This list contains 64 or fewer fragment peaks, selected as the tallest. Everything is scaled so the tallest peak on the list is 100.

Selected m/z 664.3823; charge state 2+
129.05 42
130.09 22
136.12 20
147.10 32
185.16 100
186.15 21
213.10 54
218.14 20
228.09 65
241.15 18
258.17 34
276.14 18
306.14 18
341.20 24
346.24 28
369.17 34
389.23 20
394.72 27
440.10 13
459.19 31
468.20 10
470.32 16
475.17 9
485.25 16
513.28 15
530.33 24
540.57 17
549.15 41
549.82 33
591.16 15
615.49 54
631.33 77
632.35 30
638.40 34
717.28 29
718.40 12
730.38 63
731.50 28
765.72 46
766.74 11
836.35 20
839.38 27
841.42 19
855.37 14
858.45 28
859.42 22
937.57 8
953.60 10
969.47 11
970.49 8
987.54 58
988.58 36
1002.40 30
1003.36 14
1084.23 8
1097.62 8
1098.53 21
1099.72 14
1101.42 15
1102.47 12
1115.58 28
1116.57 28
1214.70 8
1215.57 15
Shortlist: {"IVQEQVTALQAK": "99%"}
Molecular formula: C58H102N16O19; Calculated monoisotopic mass: 1326.7507 Da; Mass error: -0.5 ppm; Order not shown by the fragments: none
Peak identities:
y1-H2O: 129.05
y1: 147.10
a2: 185.16
b2: 213.10
y2: 218.14
b3: 341.20
y3: 346.24
y4: 459.19
b4: 470.32
y5-NH3: 513.28
y5: 530.33
y6: 631.33
y6+i: 632.35
y7: 730.38
y7+i: 731.50
y8-NH3 or a8: 841.42
y8: 858.45
y9-H2O: 969.47
y9: 987.54
y9+i: 988.58
y10-H2O: 1097.62
y10-NH3: 1098.53
y10-NH3+i: 1099.72
y10: 1115.58
y11: 1214.70

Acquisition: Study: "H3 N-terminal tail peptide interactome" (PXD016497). Source species: Xenopus laevis. The study asks why the histone variant H3.3, and in particular its serine 31, is required for Xenopus gastrulation. Biotinylated H3.3 N-terminal tail peptides (wild type, S31A, phospho-mimic S31D) were used as baits in pull-downs from interphase or mitotic Xenopus egg extracts to identify proteins attracted or repelled by the S31 change. The sample: material: egg extract; extract: biotinylated H3.3 N-terminal tail peptide pull-down, streptavidin beads. Proteins were digested with trypsin. Fragmentation: HCD; instrument: Orbitrap Fusion. The fragment scans are low resolution (about ±0.5 m/z).